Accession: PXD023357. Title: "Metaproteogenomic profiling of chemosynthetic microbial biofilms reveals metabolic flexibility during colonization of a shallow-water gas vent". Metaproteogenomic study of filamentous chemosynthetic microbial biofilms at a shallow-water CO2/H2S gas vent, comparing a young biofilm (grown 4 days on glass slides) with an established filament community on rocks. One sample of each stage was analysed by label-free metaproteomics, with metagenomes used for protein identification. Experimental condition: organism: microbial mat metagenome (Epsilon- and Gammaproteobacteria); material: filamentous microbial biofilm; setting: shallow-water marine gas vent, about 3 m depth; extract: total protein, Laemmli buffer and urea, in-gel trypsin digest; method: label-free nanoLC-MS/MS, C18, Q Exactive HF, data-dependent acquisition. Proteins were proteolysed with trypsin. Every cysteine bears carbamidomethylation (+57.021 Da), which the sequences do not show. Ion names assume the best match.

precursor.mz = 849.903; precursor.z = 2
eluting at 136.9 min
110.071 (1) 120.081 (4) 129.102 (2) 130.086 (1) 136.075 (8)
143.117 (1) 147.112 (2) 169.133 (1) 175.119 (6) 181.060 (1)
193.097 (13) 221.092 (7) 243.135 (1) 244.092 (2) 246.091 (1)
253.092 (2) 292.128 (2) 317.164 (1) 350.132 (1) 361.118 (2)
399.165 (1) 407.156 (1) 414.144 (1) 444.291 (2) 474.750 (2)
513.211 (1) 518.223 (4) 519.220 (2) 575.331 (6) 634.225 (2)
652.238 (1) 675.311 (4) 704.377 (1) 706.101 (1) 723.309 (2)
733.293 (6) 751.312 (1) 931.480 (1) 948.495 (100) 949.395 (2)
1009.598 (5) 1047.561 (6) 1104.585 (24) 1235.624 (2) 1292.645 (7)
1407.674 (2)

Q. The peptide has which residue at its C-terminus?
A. R = arginine.

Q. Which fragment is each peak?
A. 175.119 = y1, 444.291 = y4, 575.331 = y5, 704.377 = y6, 948.495 = y8, 474.750 = y8^2, 1047.561 = y9, 1104.585 = y10, 1235.624 = y11, 1292.645 = y12, 1407.674 = y13, 221.092 = b2, 292.128 = b3, 407.156 = b4, 652.238 = b7, 751.312 = b8, 634.225 = b7-H2O, 733.293 = b8-H2O, 193.097 = a2, 723.309 = a8, 244.092 = int(ADG), 246.091 = int(GMG), 350.132 = int(YAD), 361.118 = int(DGMG), 675.311 = int(PFEMGI), 120.081 = immonium F, 136.075 = immonium Y

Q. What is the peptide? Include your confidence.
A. GYADGMGVPFEMGIVR (confidence 99%)

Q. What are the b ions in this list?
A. b2, b3, b4, b7 and b8.

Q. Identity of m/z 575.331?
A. Peak m/z 575.331 -> y5: the last 5 residues (MGIVR), charge 1+.